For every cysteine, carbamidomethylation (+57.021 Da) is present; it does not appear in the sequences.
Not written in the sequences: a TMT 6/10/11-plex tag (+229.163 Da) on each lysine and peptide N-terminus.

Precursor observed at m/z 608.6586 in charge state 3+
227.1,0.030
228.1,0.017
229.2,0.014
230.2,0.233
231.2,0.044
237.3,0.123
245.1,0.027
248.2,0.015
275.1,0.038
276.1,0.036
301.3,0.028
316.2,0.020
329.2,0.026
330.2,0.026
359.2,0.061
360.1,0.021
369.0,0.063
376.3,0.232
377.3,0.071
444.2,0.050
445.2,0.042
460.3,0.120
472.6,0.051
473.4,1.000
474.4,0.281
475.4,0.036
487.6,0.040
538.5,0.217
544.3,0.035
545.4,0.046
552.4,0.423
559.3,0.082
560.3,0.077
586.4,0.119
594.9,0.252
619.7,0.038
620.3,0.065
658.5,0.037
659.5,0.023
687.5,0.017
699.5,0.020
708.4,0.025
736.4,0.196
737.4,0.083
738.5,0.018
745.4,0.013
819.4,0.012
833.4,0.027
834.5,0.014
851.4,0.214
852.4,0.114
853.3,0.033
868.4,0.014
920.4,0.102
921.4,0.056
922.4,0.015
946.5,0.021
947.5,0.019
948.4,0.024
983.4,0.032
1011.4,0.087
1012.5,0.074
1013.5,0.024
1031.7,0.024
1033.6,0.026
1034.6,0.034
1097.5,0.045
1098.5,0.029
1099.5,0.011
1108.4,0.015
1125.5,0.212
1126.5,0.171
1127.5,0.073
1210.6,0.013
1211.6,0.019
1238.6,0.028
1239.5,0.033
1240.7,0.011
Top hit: ETFEDCNLLPK (99%)
Mods: only the fixed ones; Formula: C75[13C]8H132N16[15N]2O25S; Bonds covered: 9 of 10; From protein: Asparagine synthetase [glutamine-hydrolyzing] (Asns, Q61024); Location: 450-460; Stretches of unproven order: F3-E4
Peak identities: y2 473.4; y2 13C 474.4; y1 376.3; b5 851.4; b7 1125.5; b4 736.4; b7 13C 1126.5; y2 2+ 237.3; b2 460.3; y3 586.4; b5 13C 852.4; b6 1011.4; b4 13C 737.4; y1 13C 377.3; b1 359.2; b8 1238.6; b5-H2O 833.4; a4 708.4; b1 13C 360.1; y4 699.5; b5-H2O 13C 834.5

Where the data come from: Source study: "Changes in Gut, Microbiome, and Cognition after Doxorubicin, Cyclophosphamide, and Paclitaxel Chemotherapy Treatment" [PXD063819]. Material from Mus musculus was analysed. Protein digestion was performed with trypsin. Instrument used: Orbitrap Eclipse. Fragment masses are of low resolution, good to about 0.5 m/z.